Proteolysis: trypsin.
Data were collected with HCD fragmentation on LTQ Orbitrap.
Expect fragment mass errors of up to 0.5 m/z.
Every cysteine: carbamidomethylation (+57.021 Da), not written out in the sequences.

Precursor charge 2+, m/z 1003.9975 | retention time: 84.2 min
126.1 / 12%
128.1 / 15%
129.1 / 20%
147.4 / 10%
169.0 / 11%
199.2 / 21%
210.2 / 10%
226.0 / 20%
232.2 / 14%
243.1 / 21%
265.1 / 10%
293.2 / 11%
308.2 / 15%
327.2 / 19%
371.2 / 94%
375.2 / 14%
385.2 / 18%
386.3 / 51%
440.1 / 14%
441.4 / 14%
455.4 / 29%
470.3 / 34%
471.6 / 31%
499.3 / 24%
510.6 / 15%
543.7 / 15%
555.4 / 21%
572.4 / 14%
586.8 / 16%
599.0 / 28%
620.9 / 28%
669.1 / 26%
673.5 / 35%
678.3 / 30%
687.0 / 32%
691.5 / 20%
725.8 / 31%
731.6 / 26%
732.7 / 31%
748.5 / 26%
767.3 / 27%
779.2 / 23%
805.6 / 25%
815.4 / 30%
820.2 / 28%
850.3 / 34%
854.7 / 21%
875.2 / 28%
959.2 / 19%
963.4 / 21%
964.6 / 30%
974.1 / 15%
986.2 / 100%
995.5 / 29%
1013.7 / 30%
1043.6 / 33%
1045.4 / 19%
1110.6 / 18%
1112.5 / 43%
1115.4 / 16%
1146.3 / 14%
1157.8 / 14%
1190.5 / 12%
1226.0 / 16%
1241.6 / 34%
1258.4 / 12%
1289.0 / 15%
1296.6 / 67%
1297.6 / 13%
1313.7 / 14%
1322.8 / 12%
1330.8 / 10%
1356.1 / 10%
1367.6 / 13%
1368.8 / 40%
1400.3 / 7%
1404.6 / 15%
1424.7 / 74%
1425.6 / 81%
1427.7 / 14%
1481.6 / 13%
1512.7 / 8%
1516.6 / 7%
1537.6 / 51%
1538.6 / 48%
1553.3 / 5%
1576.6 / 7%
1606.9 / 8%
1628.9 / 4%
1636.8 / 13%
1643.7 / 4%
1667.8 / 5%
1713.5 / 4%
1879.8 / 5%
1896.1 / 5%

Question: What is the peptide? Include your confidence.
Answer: IEQVIGAGEFGEVCSGNLK
How sure: 99%

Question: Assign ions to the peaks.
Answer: y1-H2O 129.1 | b2 243.1 | b3 371.2 | b4 470.3 | a5 555.4 | y6 678.3 | y9 963.4 | y10 1110.6 | y12 1296.6 | y12 M+1 1297.6 | y13 1367.6 | y14 1424.7 | y14 M+1 1425.6 | y15 1537.6 | y15 M+1 1538.6 | b15 1576.6 | y16 1636.8

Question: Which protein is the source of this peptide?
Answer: Ephrin type-B receptor 2b isoform X1 (ephb2b, A0AC58GQH9), residues 626 to 644.

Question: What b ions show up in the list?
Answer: b2, b3, b4 and b15.

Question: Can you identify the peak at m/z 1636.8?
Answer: The ion at m/z 1636.8 is y16, corresponding to the last 16 residues (VIGAGEFGEVCSGNLK), charge 1+.

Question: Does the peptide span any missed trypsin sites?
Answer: Zero missed sites.